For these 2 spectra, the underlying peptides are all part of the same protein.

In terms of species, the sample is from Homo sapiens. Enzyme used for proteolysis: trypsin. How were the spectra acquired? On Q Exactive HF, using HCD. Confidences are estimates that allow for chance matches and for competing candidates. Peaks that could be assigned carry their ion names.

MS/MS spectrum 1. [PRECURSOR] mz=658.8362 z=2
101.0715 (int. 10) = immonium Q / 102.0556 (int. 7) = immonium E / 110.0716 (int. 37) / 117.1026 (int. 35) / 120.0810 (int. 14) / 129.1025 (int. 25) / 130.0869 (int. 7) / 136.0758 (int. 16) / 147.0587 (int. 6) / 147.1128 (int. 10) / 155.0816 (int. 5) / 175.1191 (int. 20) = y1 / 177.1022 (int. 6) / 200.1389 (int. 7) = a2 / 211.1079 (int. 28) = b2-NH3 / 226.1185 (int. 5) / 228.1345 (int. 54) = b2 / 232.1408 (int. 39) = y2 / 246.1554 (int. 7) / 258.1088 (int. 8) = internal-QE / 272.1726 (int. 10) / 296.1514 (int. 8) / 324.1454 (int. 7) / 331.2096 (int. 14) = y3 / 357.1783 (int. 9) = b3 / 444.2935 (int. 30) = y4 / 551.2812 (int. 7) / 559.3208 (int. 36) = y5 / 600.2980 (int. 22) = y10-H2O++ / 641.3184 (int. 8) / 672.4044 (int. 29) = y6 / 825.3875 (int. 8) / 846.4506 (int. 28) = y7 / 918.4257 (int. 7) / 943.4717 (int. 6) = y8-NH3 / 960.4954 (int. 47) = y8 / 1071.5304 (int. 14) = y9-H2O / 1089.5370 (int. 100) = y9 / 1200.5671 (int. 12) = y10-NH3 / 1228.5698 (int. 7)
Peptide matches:
- VQENC[Propionamide]IDLVGR (prob. 90%)

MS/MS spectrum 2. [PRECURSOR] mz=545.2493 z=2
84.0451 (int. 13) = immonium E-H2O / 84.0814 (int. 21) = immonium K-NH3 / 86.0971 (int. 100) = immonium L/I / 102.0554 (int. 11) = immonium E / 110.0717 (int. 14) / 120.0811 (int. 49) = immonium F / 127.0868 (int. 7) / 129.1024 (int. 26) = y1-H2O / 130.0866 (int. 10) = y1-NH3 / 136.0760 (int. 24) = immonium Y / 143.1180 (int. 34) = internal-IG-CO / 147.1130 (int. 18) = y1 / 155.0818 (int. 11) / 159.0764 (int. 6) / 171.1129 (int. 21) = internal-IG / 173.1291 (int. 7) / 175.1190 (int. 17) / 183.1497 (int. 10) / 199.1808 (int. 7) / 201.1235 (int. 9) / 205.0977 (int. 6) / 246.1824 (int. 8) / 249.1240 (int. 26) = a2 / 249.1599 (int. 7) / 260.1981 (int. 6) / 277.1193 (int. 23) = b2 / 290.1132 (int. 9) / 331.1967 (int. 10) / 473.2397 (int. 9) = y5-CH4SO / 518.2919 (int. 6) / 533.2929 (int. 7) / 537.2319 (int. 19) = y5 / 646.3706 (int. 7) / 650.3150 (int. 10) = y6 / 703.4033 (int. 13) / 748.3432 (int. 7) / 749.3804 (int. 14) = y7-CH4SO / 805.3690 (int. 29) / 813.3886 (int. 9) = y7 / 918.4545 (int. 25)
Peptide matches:
- FEYIGEM[Oxidation]GK (prob. 99%)

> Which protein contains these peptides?
Splicing factor 3B subunit 1 (SF3B1, O75533).

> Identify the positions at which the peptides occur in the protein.
VQENCIDLVGR (1031-1041), FEYIGEMGK (1155-1163).

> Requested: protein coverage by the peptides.
The sequence coverage is 20 of 1304 residues, equal to 2%.